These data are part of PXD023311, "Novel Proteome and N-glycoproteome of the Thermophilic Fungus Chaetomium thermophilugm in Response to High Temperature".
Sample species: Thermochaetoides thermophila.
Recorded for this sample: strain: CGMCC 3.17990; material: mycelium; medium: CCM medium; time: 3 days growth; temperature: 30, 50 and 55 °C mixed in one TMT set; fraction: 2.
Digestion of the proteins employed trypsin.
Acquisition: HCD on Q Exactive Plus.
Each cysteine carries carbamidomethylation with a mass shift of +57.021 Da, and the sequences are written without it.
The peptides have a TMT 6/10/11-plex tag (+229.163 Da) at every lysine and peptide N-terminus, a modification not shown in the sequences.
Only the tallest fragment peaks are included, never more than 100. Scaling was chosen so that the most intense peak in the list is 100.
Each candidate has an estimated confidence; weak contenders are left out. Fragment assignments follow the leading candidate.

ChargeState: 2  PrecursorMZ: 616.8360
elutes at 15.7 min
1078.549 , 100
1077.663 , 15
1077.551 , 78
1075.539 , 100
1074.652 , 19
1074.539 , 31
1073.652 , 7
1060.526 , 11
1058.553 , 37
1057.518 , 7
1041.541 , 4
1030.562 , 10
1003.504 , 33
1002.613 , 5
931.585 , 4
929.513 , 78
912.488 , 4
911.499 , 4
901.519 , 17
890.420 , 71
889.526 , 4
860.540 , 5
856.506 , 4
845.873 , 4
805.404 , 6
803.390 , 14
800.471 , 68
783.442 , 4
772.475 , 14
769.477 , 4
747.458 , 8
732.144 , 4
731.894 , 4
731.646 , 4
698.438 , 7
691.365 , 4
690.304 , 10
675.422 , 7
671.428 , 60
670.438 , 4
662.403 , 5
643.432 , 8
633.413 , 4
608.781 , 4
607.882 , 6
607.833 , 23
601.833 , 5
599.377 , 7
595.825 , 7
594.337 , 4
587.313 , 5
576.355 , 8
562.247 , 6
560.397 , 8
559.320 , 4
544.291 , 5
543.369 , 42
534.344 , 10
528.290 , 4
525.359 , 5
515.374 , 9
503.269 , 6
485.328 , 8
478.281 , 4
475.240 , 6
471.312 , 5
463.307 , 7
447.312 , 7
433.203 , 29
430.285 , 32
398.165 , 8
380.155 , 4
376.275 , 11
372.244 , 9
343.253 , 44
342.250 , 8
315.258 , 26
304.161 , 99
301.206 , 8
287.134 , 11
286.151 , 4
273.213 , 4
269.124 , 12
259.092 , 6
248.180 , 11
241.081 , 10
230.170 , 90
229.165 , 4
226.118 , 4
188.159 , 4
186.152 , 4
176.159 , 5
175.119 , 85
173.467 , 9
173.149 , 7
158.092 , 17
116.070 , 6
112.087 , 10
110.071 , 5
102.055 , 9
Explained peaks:
y1 175.119
y2 304.161
y3 433.203
y4 562.247
y5 690.304
y6 803.390
y7 890.420
b1 343.253
b2 430.285
b3 543.369
b4 671.428
b5 800.471
b6 929.513
b7 1058.553
y1-NH3 158.092
y2-H2O 286.151
y2-NH3 287.134
b3-H2O 525.359
b5-NH3 783.442
b6-H2O 911.499
b6-NH3 912.488
a1 315.258
a3 515.374
a4 643.432
a5 772.475
a6 901.519
a7 1030.562
parent-H2O++ 607.833
internal-EE-H2O 241.081
internal-EE 259.092
immonium E 102.055
immonium R-NH3 112.087
cleaved tag 230.170
Best hit: LSLQEEER
Confidence in the match: confident, 99%
Modifications: only the fixed ones
Formula: C49[13C]4H90N13[15N]O19
Precursor error: -3.0 ppm
Explained intensity: 57%
From protein: Class E vacuolar protein-sorting machinery protein HSE1 (CTHT_0042300, G0SAH4)
Precursor neutral mass: 1231.657 Da
Probably mixed in: AALNVASK (2+, m/z 616.39): b2 372.244, y1 376.275, y2 463.307, b3 485.328, y3 534.344, y4 633.413, b5 698.438, y5 747.458, b6 769.477, b7 856.506, y6 860.540